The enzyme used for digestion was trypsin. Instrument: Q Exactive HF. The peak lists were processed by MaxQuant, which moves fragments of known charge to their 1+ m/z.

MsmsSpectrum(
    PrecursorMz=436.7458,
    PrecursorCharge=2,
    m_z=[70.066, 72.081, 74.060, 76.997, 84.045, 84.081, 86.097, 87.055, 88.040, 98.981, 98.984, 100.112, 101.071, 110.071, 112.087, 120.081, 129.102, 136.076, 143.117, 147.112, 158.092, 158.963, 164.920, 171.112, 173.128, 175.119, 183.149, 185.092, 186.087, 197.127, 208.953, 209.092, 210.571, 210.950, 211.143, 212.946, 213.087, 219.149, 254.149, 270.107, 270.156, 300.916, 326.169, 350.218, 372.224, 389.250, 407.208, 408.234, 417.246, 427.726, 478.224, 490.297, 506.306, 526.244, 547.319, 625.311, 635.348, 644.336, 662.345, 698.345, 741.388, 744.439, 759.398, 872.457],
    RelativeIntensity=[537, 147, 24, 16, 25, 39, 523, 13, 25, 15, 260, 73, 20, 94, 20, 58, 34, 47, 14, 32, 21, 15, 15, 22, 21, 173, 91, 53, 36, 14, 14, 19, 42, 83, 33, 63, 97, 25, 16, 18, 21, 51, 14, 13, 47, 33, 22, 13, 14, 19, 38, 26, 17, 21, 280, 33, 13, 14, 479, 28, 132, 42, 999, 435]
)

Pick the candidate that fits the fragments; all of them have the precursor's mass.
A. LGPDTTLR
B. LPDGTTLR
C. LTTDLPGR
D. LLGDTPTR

B, peptide LPDGTTLR. A count of matched b and y ions gives 5 for A, 8 for B, 2 for C and 2 for D.

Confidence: 99%
Assignments:
| m/z | ion |
|---|---|
| 759.40 | y(7) |
| 70.07 | imm P |
| 86.10 | imm L/I |
| 662.35 | y(6) |
| 547.32 | y(5) |
| 175.12 | y(1) |
| 741.39 | y(7)-H2O |
| 213.09 | PD internal |
| 183.15 | a(2) |
| 185.09 | PD-CO internal |
| 372.22 | y(3)-NH3 |
| 211.14 | b(2) |
| 389.25 | y(3) |
| 490.30 | y(4) |
| 88.04 | imm D |
| 74.06 | imm T |
| 158.09 | y(1)-NH3 |
| 112.09 | imm R-NH3 |
| 270.11 | PDG internal |
| 326.17 | b(3) |
| 644.34 | y(6)-H2O |